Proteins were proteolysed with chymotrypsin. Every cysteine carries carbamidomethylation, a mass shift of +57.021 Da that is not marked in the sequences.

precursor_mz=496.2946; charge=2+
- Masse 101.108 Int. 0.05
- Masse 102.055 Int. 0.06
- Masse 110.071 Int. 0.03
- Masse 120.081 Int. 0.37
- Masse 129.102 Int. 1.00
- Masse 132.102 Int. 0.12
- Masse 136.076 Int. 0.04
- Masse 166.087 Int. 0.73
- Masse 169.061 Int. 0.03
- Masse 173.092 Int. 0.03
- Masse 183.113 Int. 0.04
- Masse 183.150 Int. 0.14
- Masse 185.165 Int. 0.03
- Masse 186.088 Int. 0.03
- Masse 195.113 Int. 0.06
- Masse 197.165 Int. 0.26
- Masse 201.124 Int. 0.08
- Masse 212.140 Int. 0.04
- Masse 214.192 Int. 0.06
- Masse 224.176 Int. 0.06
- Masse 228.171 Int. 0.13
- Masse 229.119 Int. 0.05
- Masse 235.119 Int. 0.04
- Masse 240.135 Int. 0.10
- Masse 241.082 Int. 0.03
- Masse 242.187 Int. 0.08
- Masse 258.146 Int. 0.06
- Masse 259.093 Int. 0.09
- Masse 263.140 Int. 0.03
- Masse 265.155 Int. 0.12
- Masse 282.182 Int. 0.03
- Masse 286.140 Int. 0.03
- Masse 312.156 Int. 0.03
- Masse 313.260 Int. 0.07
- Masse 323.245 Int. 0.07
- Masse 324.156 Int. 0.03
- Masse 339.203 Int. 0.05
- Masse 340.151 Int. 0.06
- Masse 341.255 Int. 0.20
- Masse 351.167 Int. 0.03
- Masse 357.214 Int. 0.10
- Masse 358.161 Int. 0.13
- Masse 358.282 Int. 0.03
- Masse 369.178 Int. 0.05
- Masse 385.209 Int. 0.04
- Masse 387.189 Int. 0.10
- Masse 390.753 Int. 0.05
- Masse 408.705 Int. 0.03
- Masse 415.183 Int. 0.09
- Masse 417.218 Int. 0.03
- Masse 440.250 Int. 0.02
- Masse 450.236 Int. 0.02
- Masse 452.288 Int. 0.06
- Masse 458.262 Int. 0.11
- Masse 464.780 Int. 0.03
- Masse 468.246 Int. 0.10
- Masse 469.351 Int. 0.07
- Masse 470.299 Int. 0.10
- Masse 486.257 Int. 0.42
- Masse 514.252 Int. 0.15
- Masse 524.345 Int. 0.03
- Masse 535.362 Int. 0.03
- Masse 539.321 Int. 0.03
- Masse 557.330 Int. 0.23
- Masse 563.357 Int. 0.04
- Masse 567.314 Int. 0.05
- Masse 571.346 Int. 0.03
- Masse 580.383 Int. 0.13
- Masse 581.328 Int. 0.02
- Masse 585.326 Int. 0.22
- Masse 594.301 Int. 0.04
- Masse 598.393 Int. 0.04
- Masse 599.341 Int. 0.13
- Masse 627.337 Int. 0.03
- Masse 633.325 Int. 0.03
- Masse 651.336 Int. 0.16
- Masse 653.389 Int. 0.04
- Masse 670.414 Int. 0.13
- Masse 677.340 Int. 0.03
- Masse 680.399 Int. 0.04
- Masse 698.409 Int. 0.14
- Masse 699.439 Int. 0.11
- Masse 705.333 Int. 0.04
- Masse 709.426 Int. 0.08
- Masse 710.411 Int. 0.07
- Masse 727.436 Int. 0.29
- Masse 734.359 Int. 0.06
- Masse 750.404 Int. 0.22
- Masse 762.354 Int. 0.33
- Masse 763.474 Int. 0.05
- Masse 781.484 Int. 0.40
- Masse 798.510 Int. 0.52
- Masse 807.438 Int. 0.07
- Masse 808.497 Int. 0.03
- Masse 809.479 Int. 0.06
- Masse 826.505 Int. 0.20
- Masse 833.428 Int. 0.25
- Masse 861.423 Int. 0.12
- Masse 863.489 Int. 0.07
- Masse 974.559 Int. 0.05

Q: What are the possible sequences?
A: {"KIVKEEVF": "confident"}

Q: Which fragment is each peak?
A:
166.09	y1
265.16	y2
651.34	y5
750.40	y6
863.49	y7
242.19	b2
341.26	b3
469.35	b4
598.39	b5
727.44	b6
826.51	b7
633.33	y5-H2O
224.18	b2-H2O
323.25	b3-H2O
580.38	b5-H2O
709.43	b6-H2O
710.41	b6-NH3
808.50	b7-H2O
809.48	b7-NH3
101.11	a1
214.19	a2
313.26	a3
699.44	a6
798.51	a7
339.20	int(VKE-H2O)
340.15	int(EEV-H2O)
357.21	int(VKE)
358.16	int(EEV)
369.18	int(KEE-H2O)
387.19	int(KEE)
470.30	int(IVKE)
486.26	int(VKEE)
102.06	imm(E)
120.08	imm(F)

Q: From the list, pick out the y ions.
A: y1, y2, y5, y6 and y7.